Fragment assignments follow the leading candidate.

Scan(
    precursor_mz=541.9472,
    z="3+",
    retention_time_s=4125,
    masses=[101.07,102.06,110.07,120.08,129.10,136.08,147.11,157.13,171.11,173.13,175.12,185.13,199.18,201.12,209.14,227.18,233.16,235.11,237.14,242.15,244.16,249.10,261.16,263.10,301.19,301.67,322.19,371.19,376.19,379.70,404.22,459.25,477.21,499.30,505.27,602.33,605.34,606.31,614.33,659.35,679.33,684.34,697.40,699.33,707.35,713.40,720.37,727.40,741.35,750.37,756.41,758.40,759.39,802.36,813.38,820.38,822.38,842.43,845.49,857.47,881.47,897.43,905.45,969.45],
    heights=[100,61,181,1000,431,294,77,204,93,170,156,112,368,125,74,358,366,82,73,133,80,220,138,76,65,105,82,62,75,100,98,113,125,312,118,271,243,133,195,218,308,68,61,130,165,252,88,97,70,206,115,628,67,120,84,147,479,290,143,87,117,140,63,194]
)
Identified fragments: imm Q 101.07; imm E 102.06; imm H 110.07; imm F 120.08; imm Y 136.08; y1 175.12; a2 199.18; b2 227.18; y2 322.19; y3 459.25; y5 679.33; y11++ 699.33; b6 727.40; y6 750.37; y7 897.43
Proposed sequence: LLKEQDFAGYHFR (99%)
Error: -0.5 ppm
Share of listed intensity explained: 32%
Measured neutral mass: 1622.820 Da
Probable second peptide in the scan: IFDTGGM(ox)LGR, 2+, precursor 541.77. Ions: b2 261.16; b3 376.19; y7 707.35; y8 822.38; y9 969.45

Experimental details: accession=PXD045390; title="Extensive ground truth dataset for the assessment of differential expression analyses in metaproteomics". Digestion enzyme: trypsin. For these measurements the instrument was Orbitrap Exploris 480 and fragmentation was done by HCD.